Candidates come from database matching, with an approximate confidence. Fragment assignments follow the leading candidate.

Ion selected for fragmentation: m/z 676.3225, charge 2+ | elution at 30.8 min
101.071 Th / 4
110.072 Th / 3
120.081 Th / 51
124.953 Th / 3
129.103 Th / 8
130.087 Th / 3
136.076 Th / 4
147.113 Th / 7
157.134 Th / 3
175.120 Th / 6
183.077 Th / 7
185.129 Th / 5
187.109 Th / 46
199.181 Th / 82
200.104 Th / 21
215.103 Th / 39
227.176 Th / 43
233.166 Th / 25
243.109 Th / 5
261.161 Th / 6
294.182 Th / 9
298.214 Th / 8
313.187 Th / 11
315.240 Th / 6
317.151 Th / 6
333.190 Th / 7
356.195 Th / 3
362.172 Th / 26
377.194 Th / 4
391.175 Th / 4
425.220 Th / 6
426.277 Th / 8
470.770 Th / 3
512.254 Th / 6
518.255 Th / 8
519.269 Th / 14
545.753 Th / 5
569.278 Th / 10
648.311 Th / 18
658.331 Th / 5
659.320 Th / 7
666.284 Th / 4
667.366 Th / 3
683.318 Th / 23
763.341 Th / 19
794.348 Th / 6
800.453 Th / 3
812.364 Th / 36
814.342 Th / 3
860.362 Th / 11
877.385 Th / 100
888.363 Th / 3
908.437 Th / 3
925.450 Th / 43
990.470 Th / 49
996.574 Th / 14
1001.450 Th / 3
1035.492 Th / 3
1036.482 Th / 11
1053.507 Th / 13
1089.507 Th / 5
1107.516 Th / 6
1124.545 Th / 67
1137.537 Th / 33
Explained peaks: {"175.120": "y1 +R", "333.190": "y3 +SA", "519.269": "y4 +W", "648.311": "y5 +E", "763.341": "y6 +D", "877.385": "y7 +N", "990.470": "y8 +I", "1137.537": "y9 +F", "569.278": "y9 2+", "215.103": "b2 +DV", "362.172": "b3 +F", "860.362": "y7-NH3", "1001.450": "b8-H2O", "187.109": "a2", "233.166": "internal FI-CO", "261.161": "internal FI", "120.081": "imm. F"}
Proposed sequence: DVFINDEWSAR (near certain)
Modified residues: none
Precursor error: +7.4 ppm
Cleavages seen: 8 of 10
Protein: Uncharacterized protein (Dvul_0996, A0A0H3A950)
Residues: 36-46
Species: Nitratidesulfovibrio vulgaris
Precursor neutral mass: 1350.630 Da
Order taken from the database: D1-V2, S9-A10

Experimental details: Species in the dataset: Nitratidesulfovibrio vulgaris str. Hildenborough and Methanococcus maripaludis S2. Experimental condition: material: whole cells; medium: CCMA medium, anaerobic, 37 °C; time: stationary phase. The peptides result from digestion with trypsin. The mass spectrometer used was Orbitrap Exploris 480, with HCD as the fragmentation method.